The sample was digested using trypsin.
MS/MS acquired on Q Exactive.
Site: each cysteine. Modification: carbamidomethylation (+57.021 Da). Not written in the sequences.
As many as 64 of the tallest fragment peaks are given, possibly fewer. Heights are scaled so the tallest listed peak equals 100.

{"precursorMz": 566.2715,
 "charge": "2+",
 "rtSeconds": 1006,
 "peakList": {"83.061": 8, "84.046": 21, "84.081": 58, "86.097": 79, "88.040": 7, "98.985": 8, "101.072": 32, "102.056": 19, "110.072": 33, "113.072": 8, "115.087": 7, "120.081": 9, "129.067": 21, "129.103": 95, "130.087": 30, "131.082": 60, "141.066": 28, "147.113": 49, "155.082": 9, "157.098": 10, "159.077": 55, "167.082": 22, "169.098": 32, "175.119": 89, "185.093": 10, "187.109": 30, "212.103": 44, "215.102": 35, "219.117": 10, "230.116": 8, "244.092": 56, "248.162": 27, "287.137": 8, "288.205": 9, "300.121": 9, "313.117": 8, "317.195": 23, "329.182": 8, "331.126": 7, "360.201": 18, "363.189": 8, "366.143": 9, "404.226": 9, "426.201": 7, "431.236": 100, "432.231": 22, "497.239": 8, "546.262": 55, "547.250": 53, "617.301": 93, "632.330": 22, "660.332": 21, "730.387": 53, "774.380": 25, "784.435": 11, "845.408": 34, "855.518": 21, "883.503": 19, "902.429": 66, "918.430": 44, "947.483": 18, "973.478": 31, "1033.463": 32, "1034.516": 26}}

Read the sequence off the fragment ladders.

The precursor ion (m/z 566.2715, charge 2+) has a neutral mass of 1130.528 Da.

y series (read from the C-terminus; start 19.018, water plus a proton):
y1 175.119: +156.101 = R
y3 360.201: +185.082 = perhaps A + N, or G + Q (order unknown)
y4 431.236: +71.035 = A
y5 546.262: +115.026 = D
y6 617.301: +71.039 = A
y7 730.387: +113.086 = L/I
y8 845.408: +115.021 = D
y9 902.429: +57.021 = G
y10 973.478: +71.049 = A
From the last y ion to the intact peptide (MH+): 158.06 = perhaps A + S, or G + T (order unknown)

The b series goes from the N-terminus, and its starting value is a proton (1.007):
b2 159.077: +158.070 = perhaps A + S, or G + T (order unknown)
b3 230.116: +71.039 = A
b4 287.137: +57.021 = G

Partial sequence: (158.070 Da)AGDLADA(185.082 Da)R. Mass does not tell L from I, so L stands for either.

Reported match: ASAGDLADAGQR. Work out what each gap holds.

- AS: calculated 158.069, observed 158.070
- GQ: calculated 185.080, observed 185.082
The peptide's calculated mass is 1130.532 Da.

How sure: 0.99
Explained peaks: 84.046 = imm. Q-NH3; 86.097 = imm. L/I; 88.040 = imm. D; 101.072 = imm. Q; 129.067 = internal AG; 131.082 = a2; 141.066 = b2-H2O; 159.077 = b2; 175.119 = y1; 212.103 = b3-H2O; 230.116 = b3; 244.092 = internal AGD; 287.137 = b4; 331.126 = internal SAGD; 360.201 = y3; 431.236 = y4; 497.239 = b6-H2O; 546.262 = y5; 617.301 = y6; 730.387 = y7; 845.408 = y8; 902.429 = y9; 973.478 = y10